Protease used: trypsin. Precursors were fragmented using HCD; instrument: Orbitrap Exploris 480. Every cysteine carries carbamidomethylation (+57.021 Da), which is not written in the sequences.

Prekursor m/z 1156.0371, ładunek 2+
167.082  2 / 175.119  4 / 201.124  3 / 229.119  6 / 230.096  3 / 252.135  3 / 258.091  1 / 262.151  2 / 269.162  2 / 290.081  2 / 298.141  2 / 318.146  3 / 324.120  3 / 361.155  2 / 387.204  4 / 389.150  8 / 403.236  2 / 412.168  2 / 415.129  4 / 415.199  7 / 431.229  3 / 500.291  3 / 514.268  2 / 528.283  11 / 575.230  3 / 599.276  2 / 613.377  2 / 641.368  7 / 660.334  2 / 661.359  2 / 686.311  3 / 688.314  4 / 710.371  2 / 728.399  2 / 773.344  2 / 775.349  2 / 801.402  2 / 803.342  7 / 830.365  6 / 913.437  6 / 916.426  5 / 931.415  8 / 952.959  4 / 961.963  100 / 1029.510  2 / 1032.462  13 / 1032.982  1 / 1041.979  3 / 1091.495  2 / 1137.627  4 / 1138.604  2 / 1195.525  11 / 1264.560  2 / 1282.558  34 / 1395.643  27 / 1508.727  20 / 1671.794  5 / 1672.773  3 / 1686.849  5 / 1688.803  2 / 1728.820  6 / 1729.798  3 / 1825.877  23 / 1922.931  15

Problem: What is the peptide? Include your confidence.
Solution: VECPPGYIISYTTGSSSSYSR [99%]

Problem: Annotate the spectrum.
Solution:
175.12 → y1
201.12 → a2
229.12 → b2
230.10 → int. CP-CO
252.14 → int. PPG
258.09 → int. CP
262.15 → y2
290.08 → int. EC
318.15 → int. PGY
361.16 → a3
389.15 → b3
412.17 → int. CPPG
415.20 → int. PPGY
431.23 → int. PGYI
528.28 → int. PPGYI
599.28 → y5
641.37 → int. PPGYII
686.31 → y6
773.34 → y7
775.35 → a7
803.34 → b7
830.37 → y8
913.44 → y17²⁺
916.43 → b8
931.42 → y9
952.96 → y18-H2O²⁺
961.96 → y18²⁺
1029.51 → b9
1032.46 → y10
1032.98 → y19-H2O²⁺
1041.98 → y19²⁺
1195.53 → y11
1282.56 → y12
1395.64 → y13
1508.73 → y14
1671.79 → y15
1728.82 → y16
1825.88 → y17
1922.93 → y18

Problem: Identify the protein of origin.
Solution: Hemocytin (P98092), residues 1460 to 1480.

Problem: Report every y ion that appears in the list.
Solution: y1, y2, y5, y6, y7, y8, y9, y10, y11, y12, y13, y14, y15, y16, y17, y18 and y19.